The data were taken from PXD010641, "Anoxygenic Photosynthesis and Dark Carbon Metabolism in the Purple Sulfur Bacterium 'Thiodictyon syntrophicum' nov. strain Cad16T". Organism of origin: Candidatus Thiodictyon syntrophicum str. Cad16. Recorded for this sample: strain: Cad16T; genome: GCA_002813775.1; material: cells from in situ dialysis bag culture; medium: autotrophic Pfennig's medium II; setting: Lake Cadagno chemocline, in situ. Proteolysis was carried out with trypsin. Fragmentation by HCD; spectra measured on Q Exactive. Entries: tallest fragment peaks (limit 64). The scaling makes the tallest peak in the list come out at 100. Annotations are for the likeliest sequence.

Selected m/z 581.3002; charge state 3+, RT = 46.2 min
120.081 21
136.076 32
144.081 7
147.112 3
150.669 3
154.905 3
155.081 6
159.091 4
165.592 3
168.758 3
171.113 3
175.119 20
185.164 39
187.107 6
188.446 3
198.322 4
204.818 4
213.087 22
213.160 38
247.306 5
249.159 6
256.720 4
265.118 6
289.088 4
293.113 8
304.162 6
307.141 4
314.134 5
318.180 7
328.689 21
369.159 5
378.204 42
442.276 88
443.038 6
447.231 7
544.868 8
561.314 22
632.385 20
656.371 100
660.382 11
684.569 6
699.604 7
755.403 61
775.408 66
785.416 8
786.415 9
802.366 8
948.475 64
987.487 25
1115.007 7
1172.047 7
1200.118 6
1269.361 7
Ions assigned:
175.119: y1 +R
442.276: y4 +PAV
755.403: y7 +PTD
378.204: y7^2
561.314: b5
660.382: b6 +V
775.408: b7 +D
987.487: b9 +PD
632.385: a6
171.113: int AV
185.164: int LV-28
213.087: int DP
213.160: int LV
314.134: int DPT
136.076: Y immonium
Sequence: ARGYLVDPDPTDPAVR, probability 90%
Modified residues: none | Chemical formula: C76H120N22O25 | Error: -0.4 ppm | Share of listed intensity explained: 56% | Cleavages seen: 6 of 15 | Protein match: FMN-binding glutamate synthase family protein (THSYN_04270, A0A2K8U3U2) | Position in protein: 247-262 | Organism: Candidatus Thiodictyon | Observed mass: 1740.879 Da